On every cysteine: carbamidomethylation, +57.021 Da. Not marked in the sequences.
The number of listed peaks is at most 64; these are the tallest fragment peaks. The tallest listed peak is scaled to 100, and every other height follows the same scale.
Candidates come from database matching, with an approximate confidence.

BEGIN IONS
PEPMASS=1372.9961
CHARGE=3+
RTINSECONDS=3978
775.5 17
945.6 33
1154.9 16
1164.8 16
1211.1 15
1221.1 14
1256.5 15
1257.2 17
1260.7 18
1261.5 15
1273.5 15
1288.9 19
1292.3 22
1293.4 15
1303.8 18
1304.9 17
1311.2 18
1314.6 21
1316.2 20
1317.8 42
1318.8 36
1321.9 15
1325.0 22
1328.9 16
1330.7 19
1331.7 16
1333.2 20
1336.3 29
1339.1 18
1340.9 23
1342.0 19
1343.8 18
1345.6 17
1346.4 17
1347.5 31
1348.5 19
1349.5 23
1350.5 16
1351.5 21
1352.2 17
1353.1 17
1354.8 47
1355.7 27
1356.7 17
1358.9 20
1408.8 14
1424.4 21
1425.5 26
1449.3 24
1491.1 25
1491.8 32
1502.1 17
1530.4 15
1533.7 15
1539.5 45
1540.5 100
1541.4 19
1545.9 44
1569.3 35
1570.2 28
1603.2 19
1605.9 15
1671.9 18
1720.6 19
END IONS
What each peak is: 775.5 -> y7; 945.6 -> y9 +GL; 1260.7 -> y11 +WE; 1317.8 -> y12 +G; 1533.7 -> y14 +SE; 1273.5 -> y25^2+; 1257.2 -> b23^2+; 1336.3 -> b25^2+ +AS; 1671.9 -> b31^2+; 1261.5 -> y11 13C; 1318.8 -> y12 13C
Best hit: VLMDSMPYIDFLFGN(deam)EIEAAALAASEGWEGLSLEEVAK
Estimated confidence: 0.35
Could also be: VLMDSMPYIDFLFGNEIEAAALAASEGWEGLSLEEVAK picked at isotope +1, 0.05
Observed mass: 4115.966 Da

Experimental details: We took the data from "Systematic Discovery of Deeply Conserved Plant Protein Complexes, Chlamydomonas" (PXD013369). The sample is from Chlamydomonas reinhardtii. Digestion enzyme: trypsin. The method of fragmentation was CID. Expect fragment mass errors of up to 0.5 m/z.